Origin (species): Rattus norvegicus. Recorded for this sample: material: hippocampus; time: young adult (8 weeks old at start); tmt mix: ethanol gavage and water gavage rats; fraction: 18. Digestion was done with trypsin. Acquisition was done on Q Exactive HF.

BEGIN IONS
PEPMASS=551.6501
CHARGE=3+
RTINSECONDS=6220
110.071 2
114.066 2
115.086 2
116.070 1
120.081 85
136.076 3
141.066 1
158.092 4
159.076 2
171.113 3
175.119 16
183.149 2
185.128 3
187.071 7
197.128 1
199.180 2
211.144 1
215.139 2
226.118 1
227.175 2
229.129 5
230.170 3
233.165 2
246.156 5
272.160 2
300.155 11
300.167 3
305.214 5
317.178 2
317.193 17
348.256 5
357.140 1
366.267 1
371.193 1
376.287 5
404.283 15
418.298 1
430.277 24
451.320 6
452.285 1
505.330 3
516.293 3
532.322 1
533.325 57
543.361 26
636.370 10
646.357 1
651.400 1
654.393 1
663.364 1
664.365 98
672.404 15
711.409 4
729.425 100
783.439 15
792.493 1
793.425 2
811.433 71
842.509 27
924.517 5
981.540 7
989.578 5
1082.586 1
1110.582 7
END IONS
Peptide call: [+304.2071]-VEMFLGELLAAR 0.99
Mods: a TMTpro tag on the N-terminus; Chemical formula: C69[13C]7H126N16[15N]2O20S; Calculated monoisotopic mass: 1651.9292 Da; Precursor mass error: -0.4 ppm; Explained intensity: 93%; Bonds covered: 11 of 11; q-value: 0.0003; Taxon: Rattus norvegicus; Measured neutral mass: 1651.928 Da
Assignments: 120.081 immonium F; 158.092 y1-NH3; 159.076 int(GE-CO); 171.113 int(LG); 175.119 y1; 185.128 int(LA); 187.071 int(GE); 199.180 int(LL-CO); 227.175 int(LL); 229.129 y2-NH3; 246.156 y2; 300.155 int(LGE); 300.167 y3-NH3; 305.214 intact tag; 317.193 y3; 376.287 a1; 404.283 b1; 430.277 y4; 505.330 a2; 533.325 b2; 543.361 y5; 636.370 a3; 646.357 b3-H2O; 654.393 y6-H2O; 664.365 b3; 672.404 y6; 711.409 y7-H2O; 729.425 y7; 783.439 a4; 793.425 b4-H2O; 811.433 b4; 842.509 y8; 924.517 b5; 981.540 b6; 989.578 y9; 1082.586 a7; 1110.582 b7